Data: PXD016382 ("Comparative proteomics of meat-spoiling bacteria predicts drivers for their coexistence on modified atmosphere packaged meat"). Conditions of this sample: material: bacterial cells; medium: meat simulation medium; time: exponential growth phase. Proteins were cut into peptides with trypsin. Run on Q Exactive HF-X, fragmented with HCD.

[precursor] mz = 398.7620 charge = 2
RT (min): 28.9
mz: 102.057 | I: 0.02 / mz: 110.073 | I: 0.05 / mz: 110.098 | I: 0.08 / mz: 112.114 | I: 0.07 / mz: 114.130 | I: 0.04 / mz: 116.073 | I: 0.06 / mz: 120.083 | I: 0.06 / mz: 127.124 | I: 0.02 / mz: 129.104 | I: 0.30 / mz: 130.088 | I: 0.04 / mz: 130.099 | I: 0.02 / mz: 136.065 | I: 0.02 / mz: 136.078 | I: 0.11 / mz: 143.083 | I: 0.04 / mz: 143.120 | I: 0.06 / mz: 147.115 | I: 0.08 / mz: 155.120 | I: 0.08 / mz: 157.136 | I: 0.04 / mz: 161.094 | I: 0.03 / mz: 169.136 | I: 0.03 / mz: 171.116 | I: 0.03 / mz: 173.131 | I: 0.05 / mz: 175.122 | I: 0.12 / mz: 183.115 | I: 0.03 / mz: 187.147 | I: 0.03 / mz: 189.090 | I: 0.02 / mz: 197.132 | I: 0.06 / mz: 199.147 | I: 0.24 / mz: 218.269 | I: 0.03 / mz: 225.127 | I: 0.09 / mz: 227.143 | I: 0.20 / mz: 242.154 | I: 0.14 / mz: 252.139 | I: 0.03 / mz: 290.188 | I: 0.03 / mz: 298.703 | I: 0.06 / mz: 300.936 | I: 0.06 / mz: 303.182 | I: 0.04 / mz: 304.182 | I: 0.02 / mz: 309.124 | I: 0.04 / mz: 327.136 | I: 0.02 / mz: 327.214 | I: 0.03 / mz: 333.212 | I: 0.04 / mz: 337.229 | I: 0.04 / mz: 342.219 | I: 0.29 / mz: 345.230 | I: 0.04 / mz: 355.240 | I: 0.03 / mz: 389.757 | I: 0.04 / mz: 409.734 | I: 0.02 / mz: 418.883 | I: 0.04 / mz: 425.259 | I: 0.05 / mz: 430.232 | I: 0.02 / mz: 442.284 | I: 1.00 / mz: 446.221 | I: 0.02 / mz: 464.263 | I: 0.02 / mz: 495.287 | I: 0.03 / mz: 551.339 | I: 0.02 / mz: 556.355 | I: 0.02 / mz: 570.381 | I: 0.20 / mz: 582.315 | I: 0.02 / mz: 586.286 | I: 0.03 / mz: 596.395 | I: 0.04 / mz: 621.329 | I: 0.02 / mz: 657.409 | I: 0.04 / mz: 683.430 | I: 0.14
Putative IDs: {"LIQPGIR": "low, 55%"}
Neutral mass: 795.509 Da
Peak identities: [(175.122, "y1 +R"), (345.230, "y3 +GI"), (442.284, "y4 +P"), (683.430, "y6 +IQ"), (342.219, "y6 2+"), (355.240, "b3 +LIQ"), (425.259, "y4-NH3"), (337.229, "b3-H2O"), (389.757, "precursor-H2O 2+")]